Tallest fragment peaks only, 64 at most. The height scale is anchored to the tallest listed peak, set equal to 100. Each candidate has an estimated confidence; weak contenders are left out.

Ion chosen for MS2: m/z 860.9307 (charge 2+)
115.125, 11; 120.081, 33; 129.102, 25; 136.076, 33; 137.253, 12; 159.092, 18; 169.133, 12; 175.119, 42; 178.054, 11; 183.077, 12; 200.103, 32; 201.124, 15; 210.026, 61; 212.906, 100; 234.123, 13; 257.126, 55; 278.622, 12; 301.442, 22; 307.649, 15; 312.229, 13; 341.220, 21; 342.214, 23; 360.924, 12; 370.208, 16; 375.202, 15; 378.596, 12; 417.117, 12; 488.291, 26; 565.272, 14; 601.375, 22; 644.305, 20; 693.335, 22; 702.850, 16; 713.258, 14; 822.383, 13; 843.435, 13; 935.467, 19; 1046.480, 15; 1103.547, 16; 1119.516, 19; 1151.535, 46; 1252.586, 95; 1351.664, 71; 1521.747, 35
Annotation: 175.119 [y1+ +R]; 565.272 [y4+ +FQD]; 693.335 [y5+ +Q]; 822.383 [y6+ +E]; 935.467 [y7+ +L]; 1151.535 [y9+ +SE]; 1252.586 [y10+ +T]; 1351.664 [y11+ +V]; 1521.747 [y13+ +GL]; 200.103 [b2+ +AQ]; 257.126 [b3+ +G]; 370.208 [b4+ +L]; 1046.480 [y8-H2O+]; 183.077 [b2-NH3+]; 342.214 [a4+]; 201.124 [int. VT]; 120.081 [F immonium]
Putative IDs:
1) AQGLVTSELEQFQDR, probability 99%
PTMs: none; Calculated monoisotopic mass: 1719.8428 Da; Precursor mass error: +2.4 ppm; Cleavages seen: 10 of 14; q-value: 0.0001

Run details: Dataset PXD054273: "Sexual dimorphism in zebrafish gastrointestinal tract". The sample comes from Danio rerio. Experimental condition: material: gastrointestinal tract. The digestion used trypsin. The instrument was Q Exactive HF, and the fragmentation method was HCD.